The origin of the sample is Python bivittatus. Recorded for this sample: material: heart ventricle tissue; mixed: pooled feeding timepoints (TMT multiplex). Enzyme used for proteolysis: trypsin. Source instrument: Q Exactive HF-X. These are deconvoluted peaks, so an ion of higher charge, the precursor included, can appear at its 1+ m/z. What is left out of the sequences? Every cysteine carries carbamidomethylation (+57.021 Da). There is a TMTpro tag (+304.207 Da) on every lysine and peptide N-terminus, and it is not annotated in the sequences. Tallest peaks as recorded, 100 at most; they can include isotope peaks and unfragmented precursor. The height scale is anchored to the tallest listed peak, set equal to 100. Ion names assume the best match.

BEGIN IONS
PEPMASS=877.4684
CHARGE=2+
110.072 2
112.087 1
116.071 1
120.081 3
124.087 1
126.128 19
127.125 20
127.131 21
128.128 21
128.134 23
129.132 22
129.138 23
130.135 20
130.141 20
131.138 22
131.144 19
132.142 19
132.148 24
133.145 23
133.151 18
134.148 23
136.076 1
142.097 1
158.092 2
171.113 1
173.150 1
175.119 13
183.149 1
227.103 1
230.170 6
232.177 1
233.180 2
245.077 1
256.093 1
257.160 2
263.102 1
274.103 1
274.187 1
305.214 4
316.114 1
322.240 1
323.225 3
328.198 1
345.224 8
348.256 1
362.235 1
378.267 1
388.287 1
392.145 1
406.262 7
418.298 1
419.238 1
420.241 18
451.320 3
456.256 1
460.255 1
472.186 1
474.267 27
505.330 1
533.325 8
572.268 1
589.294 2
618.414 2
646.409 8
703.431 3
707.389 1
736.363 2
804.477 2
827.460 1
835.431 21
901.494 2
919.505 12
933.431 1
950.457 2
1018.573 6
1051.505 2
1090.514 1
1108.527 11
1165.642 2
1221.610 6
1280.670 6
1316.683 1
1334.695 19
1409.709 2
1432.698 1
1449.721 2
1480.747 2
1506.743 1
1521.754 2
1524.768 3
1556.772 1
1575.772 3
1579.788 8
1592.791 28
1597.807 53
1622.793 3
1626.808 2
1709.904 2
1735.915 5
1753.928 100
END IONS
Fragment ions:
175.119 y1
274.187 y2
345.224 y3
474.267 y4
589.294 y5
736.363 y6
835.431 y7
950.457 y8
1051.505 y9
1108.527 y10
1221.610 y11
1334.695 y12
420.241 b1
533.325 b2
646.409 b3
703.431 b4
804.477 b5
919.505 b6
1018.573 b7
1165.642 b8
1280.670 b9
1409.709 b10
1480.747 b11
158.092 y1-NH3
257.160 y2-NH3
328.198 y3-NH3
456.256 y4-H2O
572.268 y5-NH3
933.431 y8-NH3
1090.514 y10-H2O
1316.683 y12-H2O
901.494 b6-H2O
505.330 a2
618.414 a3
1753.928 prec
171.113 internal LG
245.077 internal DE
256.093 internal GTD-H2O
263.102 internal FD
274.103 internal GTD
316.114 internal DEA
392.145 internal FDE
112.087 imm R-NH3
120.081 imm F
305.214 intact tag
126.128 tag reporter
127.125 tag reporter
127.131 tag reporter
128.128 tag reporter
128.134 tag reporter
129.132 tag reporter
129.138 tag reporter
130.135 tag reporter
130.141 tag reporter
131.138 tag reporter
131.144 tag reporter
132.142 tag reporter
132.148 tag reporter
133.145 tag reporter
133.151 tag reporter
134.148 tag reporter
Ranking:
1. DLLGTDVFDEAVR | 99%
Modifications: only the fixed ones; Precursor mass error: +0.2 ppm; Share of listed intensity explained: 81%; Backbone bonds with an ion: 12 of 12; Protein's organism: Python bivittatus; Observed mass: 1752.922 Da; Residues whose order the peaks leave open: none